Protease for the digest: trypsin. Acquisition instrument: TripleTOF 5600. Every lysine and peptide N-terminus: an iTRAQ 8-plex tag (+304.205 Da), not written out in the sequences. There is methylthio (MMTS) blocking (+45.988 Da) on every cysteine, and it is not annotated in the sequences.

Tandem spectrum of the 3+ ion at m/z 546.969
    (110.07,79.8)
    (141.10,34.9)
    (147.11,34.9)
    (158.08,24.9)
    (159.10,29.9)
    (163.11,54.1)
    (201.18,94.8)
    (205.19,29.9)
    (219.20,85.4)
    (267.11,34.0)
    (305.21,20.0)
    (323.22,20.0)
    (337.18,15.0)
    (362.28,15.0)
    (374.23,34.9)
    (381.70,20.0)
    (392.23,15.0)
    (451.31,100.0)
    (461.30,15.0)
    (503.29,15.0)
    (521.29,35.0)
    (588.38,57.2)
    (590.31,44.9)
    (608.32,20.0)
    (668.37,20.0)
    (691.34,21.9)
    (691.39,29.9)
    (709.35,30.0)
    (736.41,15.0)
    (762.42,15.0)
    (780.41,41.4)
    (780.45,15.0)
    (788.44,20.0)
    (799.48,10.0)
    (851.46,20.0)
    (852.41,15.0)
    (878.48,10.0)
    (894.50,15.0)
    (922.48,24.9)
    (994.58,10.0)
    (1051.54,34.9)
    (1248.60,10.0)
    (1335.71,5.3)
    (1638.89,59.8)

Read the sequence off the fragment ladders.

The 3+ precursor at m/z 546.969 corresponds to a neutral mass of 1637.885 Da.

y fragments, read from the C-terminus, starting with one water and one proton (19.018):
y1 451.31: +432.29 = K(+304.21)
y2 588.38: +137.07 = H
y4 788.44: +200.06 = a gap, perhaps A + E
Mass difference, last y ion to MH+: 850.45 = an open gap

b-ion ladder, read starting at the N-terminus, from a single proton (1.007):
b2 521.29: +520.28 = a gap, perhaps D + T, or E + S, after taking off the terminal +304.21
b3 608.32: +87.03 = S
b5 780.41: +172.09 = a gap, perhaps A + T
b6 851.46: +71.05 = A
b7 922.48: +71.02 = A
b8 1051.54: +129.06 = E
From the final b ion to the full peptide (MH+, water subtracted): 569.34 = a gap, perhaps H + K(+304.21)

These singly charged ions give only part of the sequence: [520.28]S[172.09]AAEHK.

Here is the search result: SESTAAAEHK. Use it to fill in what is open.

- (+304.21)-SE: calculated 520.280, observed 520.28
- TA: calculated 172.085, observed 172.09
Peptide mass: 1637.883 Da (calculated).

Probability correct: 99%
Ion assignments: 110.07 is Imm-H, 451.31 is y1, 503.29 is b2-H2O, 521.29 is b2, 588.38 is y2, 590.31 is b3-H2O, 608.32 is b3, 780.41 is b5, 788.44 is y4, 851.46 is b6, 922.48 is b7, 1051.54 is b8, 1638.89 is precursor